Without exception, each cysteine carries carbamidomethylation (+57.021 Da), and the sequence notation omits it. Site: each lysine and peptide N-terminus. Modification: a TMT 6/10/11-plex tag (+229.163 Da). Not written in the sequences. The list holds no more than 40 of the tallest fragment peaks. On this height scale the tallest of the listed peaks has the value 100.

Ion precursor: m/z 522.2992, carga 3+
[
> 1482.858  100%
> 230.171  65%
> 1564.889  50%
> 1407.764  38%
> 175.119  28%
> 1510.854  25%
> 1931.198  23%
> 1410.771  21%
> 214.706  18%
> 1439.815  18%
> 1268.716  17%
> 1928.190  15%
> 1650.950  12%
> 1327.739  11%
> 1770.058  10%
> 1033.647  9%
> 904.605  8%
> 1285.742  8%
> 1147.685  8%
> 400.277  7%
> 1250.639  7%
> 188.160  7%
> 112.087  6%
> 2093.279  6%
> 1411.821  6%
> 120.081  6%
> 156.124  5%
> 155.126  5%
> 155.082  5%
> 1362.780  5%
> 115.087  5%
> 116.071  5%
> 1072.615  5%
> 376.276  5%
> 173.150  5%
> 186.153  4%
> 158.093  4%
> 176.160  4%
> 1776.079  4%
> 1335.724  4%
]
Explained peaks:
ion	m/z
intact tag	230.171
precursor	1564.889
y1	175.119
b5	1033.647
b4	904.605
b6	1147.685
b2	400.277
immonium R-NH3	112.087
immonium F	120.081
y1-NH3	158.093
Sequence: GLFKENNER
Confidence: good, 90%
PTMs: only the fixed ones; Molecular formula: C63[13C]8H115N17[15N]2O20; Calculated monoisotopic mass: 1563.8775 Da; Error: -1.1 ppm; Cleavages seen: 5 of 8; Protein's organism: Homo sapiens; Order taken from the database: G1-L2, F3-K4, N7-E8

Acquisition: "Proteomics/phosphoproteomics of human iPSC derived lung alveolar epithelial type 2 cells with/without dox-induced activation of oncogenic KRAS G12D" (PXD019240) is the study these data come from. The sample analysed here came from Homo sapiens. Experimental condition: strain: iPSC line with NKX2-1 GFP and SFTPC tdTomato reporters; material: iPSC-derived alveolar epithelial type 2 cells; genotype: doxycycline-inducible KRAS G12D in AAVS1; extract: whole proteome; tmt mix: doxycycline vs vehicle. Enzyme: trypsin. The instrument in this experiment was Q Exactive HF-X. Processing: isotope clusters collapsed and converted to charge 1; other peaks left as measured.